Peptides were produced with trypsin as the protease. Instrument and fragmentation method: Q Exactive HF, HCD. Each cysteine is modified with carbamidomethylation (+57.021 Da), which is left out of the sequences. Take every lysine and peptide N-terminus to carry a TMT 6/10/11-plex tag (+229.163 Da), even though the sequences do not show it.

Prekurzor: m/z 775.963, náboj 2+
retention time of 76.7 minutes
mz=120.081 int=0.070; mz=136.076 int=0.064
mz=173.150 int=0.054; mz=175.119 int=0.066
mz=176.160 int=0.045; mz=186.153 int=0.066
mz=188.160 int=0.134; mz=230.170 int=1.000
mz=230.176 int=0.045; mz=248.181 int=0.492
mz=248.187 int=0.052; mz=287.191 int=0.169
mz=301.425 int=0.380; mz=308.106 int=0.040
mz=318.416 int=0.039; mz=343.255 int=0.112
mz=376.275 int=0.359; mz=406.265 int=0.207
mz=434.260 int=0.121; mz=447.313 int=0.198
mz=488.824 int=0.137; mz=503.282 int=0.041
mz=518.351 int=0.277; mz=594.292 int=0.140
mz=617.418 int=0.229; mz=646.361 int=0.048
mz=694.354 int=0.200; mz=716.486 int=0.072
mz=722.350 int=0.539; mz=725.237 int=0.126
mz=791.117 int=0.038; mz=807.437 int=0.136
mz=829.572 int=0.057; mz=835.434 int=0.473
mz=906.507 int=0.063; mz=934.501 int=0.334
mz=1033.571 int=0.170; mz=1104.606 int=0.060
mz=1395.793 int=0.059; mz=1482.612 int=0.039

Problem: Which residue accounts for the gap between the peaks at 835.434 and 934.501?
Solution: Difference 99.067, in line with valine (V) (residue mass 99.068).

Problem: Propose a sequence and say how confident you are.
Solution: GFCQLVVAAK [99%]

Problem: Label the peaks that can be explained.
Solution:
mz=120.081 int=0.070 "imm(F)"; mz=136.076 int=0.064 "?"
mz=173.150 int=0.054 "?"; mz=175.119 int=0.066 "?"
mz=176.160 int=0.045 "?"; mz=186.153 int=0.066 "?"
mz=188.160 int=0.134 "?"; mz=230.170 int=1.000 "tag ion"
mz=230.176 int=0.045 "?"; mz=248.181 int=0.492 "?"
mz=248.187 int=0.052 "?"; mz=287.191 int=0.169 "b1"
mz=301.425 int=0.380 "?"; mz=308.106 int=0.040 "int FC"
mz=318.416 int=0.039 "?"; mz=343.255 int=0.112 "?"
mz=376.275 int=0.359 "y1"; mz=406.265 int=0.207 "a2"
mz=434.260 int=0.121 "b2"; mz=447.313 int=0.198 "y2"
mz=488.824 int=0.137 "?"; mz=503.282 int=0.041 "?"
mz=518.351 int=0.277 "y3"; mz=594.292 int=0.140 "b3"
mz=617.418 int=0.229 "y4"; mz=646.361 int=0.048 "?"
mz=694.354 int=0.200 "a4"; mz=716.486 int=0.072 "y5"
mz=722.350 int=0.539 "b4"; mz=725.237 int=0.126 "?"
mz=791.117 int=0.038 "?"; mz=807.437 int=0.136 "a5"
mz=829.572 int=0.057 "y6"; mz=835.434 int=0.473 "b5"
mz=906.507 int=0.063 "a6"; mz=934.501 int=0.334 "b6"
mz=1033.571 int=0.170 "b7"; mz=1104.606 int=0.060 "b8"
mz=1395.793 int=0.059 "?"; mz=1482.612 int=0.039 "?"

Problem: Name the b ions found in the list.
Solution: b1, b2, b3, b4, b5, b6, b7 and b8.

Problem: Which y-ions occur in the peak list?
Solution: y1, y2, y3, y4, y5 and y6.

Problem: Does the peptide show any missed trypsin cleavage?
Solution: Missed cleavages: none.